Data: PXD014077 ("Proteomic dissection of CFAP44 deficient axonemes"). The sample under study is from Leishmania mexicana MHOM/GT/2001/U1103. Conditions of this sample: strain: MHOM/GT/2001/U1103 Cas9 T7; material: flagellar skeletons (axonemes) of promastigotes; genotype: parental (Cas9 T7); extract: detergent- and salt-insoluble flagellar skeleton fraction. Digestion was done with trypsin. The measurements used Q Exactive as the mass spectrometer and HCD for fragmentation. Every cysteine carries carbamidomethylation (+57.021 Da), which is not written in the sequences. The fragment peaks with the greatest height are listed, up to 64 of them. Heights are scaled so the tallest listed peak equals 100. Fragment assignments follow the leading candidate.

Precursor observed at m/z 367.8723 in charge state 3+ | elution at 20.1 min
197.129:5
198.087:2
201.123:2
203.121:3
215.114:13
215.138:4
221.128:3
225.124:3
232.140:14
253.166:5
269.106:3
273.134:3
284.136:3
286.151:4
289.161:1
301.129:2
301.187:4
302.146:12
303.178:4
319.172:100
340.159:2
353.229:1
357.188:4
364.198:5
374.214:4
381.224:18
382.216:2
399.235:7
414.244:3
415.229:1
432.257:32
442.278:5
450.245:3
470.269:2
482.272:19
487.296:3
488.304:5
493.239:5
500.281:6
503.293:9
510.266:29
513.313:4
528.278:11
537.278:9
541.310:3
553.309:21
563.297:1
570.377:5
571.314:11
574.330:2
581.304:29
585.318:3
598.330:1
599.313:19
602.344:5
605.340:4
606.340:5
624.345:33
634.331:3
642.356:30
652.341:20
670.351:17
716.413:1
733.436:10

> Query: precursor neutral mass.
The expression (m/z − 1.00728) × 3 evaluates to 1100.595 Da.

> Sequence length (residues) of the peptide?
Length: 10 residues.

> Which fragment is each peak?
201.123 is int. IS | 215.114 is y2-NH3 | 215.138 is a2 | 225.124 is b2-H2O | 232.140 is y2 | 286.151 is int. RE | 302.146 is y3-NH3 | 319.172 is y3 | 357.188 is int. REA | 381.224 is b3-H2O | 399.235 is b3 | 414.244 is y4-H2O | 415.229 is y4-NH3 | 432.257 is y4 | 470.269 is int. LREA | 500.281 is a4 | 503.293 is y5 | 510.266 is b4-H2O | 528.278 is b4 | 574.330 is y6 | 581.304 is b5-H2O | 599.313 is b5 | 642.356 is a6 | 652.341 is b6-H2O | 670.351 is b6

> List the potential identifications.
ELREAAISGR 99%

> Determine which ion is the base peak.
The m/z 319.172 peak is y3, meaning the last 3 residues (SGR), charge 1+.

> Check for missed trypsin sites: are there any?
n = 1; after R3.

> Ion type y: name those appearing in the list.
y2, y3, y4, y5 and y6.

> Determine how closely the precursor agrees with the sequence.
Expected m/z 367.8719; deviation +1.1 ppm.